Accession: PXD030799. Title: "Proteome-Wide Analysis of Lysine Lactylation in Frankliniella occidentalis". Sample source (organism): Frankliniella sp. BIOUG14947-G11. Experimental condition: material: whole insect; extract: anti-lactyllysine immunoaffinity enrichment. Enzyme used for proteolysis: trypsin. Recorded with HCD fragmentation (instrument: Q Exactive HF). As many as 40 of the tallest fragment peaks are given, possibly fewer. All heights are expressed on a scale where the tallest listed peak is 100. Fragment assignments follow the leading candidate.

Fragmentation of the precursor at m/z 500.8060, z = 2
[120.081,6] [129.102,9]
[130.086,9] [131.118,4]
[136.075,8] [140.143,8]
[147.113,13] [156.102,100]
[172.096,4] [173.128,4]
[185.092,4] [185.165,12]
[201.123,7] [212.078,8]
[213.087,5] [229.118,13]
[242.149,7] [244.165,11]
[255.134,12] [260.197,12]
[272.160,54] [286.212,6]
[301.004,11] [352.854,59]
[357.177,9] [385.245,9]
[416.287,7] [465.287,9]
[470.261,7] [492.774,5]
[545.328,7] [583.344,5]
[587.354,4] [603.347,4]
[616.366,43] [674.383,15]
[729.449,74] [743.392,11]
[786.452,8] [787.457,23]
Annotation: 147.11 y1; 260.20 y2; 416.29 y4; 545.33 y5; 616.37 y6; 729.45 y7; 465.29 y8^2; 272.16 b2; 385.25 b3; 129.10 y1-H2O; 130.09 y1-NH3; 255.13 b2-NH3; 244.17 a2; 357.18 int AEGV
ID: AK(lac)IAEGVIK
Est. probability: 75%